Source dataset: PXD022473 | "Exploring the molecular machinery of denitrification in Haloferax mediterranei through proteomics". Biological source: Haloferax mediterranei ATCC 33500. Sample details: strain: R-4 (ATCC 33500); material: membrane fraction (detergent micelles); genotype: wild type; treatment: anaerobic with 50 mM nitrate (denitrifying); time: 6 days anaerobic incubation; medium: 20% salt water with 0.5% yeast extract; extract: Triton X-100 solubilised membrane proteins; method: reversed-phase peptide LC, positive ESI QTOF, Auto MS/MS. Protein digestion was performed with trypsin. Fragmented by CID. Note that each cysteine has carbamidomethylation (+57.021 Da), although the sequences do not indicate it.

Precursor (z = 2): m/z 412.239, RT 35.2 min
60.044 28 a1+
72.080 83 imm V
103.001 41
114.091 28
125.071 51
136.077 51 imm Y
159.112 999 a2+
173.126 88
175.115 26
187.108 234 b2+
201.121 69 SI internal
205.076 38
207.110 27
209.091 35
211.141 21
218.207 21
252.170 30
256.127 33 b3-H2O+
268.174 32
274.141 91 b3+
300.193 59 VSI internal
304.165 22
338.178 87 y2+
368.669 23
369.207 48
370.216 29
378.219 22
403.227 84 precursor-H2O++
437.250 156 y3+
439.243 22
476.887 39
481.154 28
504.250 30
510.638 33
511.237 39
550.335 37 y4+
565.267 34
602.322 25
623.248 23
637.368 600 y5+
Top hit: SVSIVYR
P(correct): 90%
Modifications: none
Molecular formula: C37H62N10O11
Matched intensity: 75%
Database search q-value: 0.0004
Measured neutral mass: 822.463 Da